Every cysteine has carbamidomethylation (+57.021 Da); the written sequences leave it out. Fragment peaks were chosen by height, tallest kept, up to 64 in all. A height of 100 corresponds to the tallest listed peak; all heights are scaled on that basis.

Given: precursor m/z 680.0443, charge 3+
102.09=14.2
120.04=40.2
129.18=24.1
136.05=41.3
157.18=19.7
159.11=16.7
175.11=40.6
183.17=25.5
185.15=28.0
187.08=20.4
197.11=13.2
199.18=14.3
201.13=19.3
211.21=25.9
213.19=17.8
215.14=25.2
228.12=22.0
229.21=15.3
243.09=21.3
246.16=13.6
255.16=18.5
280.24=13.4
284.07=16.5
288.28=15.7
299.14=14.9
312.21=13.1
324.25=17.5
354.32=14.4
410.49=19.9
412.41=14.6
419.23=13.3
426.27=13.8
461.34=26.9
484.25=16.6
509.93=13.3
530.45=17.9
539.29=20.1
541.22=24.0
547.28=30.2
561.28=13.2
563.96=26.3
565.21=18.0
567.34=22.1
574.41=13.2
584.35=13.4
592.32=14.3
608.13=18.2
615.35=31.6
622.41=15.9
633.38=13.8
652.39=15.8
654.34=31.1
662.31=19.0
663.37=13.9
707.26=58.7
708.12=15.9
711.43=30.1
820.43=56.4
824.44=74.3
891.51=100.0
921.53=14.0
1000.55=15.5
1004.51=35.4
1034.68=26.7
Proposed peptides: {"DPNTLIGLPLIALCQMLR": "very high"}
Mods: only the fixed ones | Monoisotopic mass: 2037.1115 Da | Explained intensity: 47% | Backbone bonds with an ion: 14 of 17
Fragment ions: 175.11 (y1+) | 185.15 (a2+) | 213.19 (b2+) | 288.28 (y2+) | 299.14 (a3+) | 354.32 (y5++) | 419.23 (y3+) | 461.34 (b9++) | 541.22 (b5+) | 547.28 (y4+) | 574.41 (b11++) | 608.13 (y10++) | 654.34 (b6+) | 707.26 (y5+) | 708.12 (y5+ 13C) | 711.43 (b7+) | 820.43 (y6+) | 824.44 (b8+) | 891.51 (y7+) | 921.53 (b9+) | 1004.51 (y8+) | 1034.68 (b10+)

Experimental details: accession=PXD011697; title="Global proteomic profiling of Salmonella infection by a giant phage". Taxonomy: Salmonella phage SPN3US. Sample details: material: cells; medium: M9CA medium with glucose. For digestion, trypsin was used. The mass spectrometer used for acquisition was Orbitrap Fusion Lumos. Fragment masses are of low resolution, good to about 0.5 m/z.